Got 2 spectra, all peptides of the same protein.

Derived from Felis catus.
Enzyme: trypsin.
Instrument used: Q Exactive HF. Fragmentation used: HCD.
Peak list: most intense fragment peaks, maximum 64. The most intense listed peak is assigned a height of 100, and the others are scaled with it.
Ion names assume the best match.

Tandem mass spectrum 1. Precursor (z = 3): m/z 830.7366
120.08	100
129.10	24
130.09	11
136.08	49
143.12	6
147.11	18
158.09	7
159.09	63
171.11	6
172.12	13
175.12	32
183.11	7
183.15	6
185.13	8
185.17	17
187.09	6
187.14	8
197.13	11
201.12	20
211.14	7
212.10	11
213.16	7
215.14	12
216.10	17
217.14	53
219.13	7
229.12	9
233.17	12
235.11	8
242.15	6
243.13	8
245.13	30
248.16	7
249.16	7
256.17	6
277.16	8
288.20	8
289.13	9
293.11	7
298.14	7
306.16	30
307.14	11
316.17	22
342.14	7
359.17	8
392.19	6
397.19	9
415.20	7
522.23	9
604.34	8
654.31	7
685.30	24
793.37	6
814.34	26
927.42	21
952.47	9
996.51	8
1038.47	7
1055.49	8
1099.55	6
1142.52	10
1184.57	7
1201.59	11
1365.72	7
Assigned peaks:
ion	m/z
y1 +R	175.12
y2 +M	306.16
y4 +SE	522.23
y5 +Y	685.30
y6 +E	814.34
y7 +L	927.42
y8 +Q	1055.49
y9 +S	1142.52
b2 +NP	212.10
b3 +F	359.17
b10	1201.59
y1-NH3	158.09
y2-NH3	289.13
y8-NH3	1038.47
b3-NH3	342.14
b10-NH3	1184.57
int. LT-CO	187.14
int. LT-H2O	197.13
int. ID-CO	201.12
int. LT	215.14
int. SQ	216.10
int. ID	229.12
int. FS	235.11
int. QL	242.15
int. LE	243.13
int. EY	293.11
imm. F	120.08
imm. Y	136.08
Ranking:
1. NPFIDRDLTEFSQLEYSEMR (0.99)

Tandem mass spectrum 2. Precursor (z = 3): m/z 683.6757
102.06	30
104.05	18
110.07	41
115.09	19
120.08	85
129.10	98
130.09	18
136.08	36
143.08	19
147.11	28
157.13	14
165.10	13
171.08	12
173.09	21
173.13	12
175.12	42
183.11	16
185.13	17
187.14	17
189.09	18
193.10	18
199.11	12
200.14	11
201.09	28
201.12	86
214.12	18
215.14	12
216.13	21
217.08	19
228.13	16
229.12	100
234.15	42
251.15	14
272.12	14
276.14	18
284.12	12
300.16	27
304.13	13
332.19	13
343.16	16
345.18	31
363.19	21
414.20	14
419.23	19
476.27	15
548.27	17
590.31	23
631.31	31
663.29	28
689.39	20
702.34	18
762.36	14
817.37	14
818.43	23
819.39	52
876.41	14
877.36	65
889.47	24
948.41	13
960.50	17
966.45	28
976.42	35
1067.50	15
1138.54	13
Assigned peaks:
ion	m/z
y1 +K	147.11
y2 +S	234.15
y3 +E	363.19
y4 +I	476.27
y5 +N	590.31
y6 +V	689.39
y7 +E	818.43
y8 +A	889.47
y9 +A	960.50
b2 +DT	217.08
b8	877.36
b9 +V	976.42
y1-H2O	129.10
y1-NH3	130.09
y2-H2O	216.13
y3-H2O	345.18
y3-H2O^2	173.09
b4-H2O	414.20
b5-NH3^2	272.12
a2	189.09
int. AEV	300.16
int. EVN	343.16
imm. E	102.06
Ranking:
1. DTSKQDSDVLAAEVNIESK (0.99)

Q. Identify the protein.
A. Reticulon (RTN4, A0ABI7VS56).

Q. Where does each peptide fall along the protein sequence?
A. NPFIDRDLTEFSQLEYSEMR (284-303), DTSKQDSDVLAAEVNIESK (396-414).

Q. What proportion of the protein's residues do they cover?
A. Sequence coverage is 3% (39 of 1190 residues).